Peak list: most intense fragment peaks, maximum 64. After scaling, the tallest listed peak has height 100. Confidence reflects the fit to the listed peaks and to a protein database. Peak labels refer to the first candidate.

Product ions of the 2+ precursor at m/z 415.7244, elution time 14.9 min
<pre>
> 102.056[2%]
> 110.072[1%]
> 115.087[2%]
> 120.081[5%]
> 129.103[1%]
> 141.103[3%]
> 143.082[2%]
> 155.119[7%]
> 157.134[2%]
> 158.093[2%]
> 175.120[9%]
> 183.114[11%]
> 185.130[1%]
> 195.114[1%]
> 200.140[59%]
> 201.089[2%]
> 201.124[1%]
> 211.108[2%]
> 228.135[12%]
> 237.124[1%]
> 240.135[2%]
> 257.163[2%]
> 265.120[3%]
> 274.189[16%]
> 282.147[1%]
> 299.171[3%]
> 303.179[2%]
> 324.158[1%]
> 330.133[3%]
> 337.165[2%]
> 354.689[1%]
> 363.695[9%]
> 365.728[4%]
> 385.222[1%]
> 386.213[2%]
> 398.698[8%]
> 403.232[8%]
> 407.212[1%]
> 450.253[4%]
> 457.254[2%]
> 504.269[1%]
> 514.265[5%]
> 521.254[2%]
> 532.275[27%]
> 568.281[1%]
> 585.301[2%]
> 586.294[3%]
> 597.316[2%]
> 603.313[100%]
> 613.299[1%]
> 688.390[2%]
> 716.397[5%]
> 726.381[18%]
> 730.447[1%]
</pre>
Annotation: E immonium (102.056) | internal LA-CO (157.134) | y1-NH3+ (158.093) | y1+ (175.120) | internal LA (185.130) | a2+ (200.140) | internal AE (201.089) | b2-NH3+ (211.108) | b2+ (228.135) | y2-NH3+ (257.163) | y2+ (274.189) | b3-NH3+ (282.147) | b3+ (299.171) | internal AEE (330.133) | y3-H2O+ (385.222) | y3+ (403.232) | parent-NH3++ (407.212) | y4-H2O+ (514.265) | y4+ (532.275) | y5-H2O+ (585.301) | y5+ (603.313) | y6+ (716.397)
Call: NLAEEVR
How sure: high, 99%
PTMs: none; Mass error: +5.9 ppm; Intensity explained: 71%; From protein: Phosphoenolpyruvate synthase (C3Y92_12885, A0A4P6HLI7); Location: 123-129; Measured neutral mass: 829.434 Da
Probable co-eluting peptide: HQAIFEAM(ox)AGR (3+, m/z 416.21): y3+ (303.179) | b3+ (337.165) | y5+ (521.254) | b5+ (597.316)

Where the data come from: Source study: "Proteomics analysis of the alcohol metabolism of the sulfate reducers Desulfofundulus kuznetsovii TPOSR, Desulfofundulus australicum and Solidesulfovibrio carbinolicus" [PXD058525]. Sample conditions: material: cells; genotype: wild type; treatment: electron donor: methanol; dose: 20 mM; medium: sulfate basal medium with cobalt and vitamin B12; time: mid-exponential phase. The digest was prepared with trypsin. Which instrument and fragmentation? Orbitrap Exploris 480 and HCD.